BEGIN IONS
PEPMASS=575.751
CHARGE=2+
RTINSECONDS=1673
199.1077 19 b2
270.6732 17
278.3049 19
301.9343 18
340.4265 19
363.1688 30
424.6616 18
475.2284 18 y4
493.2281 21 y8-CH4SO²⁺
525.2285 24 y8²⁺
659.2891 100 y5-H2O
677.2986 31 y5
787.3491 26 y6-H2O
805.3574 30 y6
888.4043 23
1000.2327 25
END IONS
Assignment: TPM[Oxidation]QW[Oxidation]NADR - probable
Molecular formula: C47H71N15O17S
Intensity explained: 62%
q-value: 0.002
Organism: Chlorobaculum tepidum
Precursor neutral mass: 1149.487 Da
Residues the ladder does not order: N6-R9

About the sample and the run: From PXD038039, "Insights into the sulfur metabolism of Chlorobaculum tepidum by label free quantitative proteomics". The material is from Chlorobaculum tepidum TLS. Recorded for this sample: material: whole cell lysate; time: 20 hours post incubation. The sample was digested using trypsin. Fragmentation technique: HCD.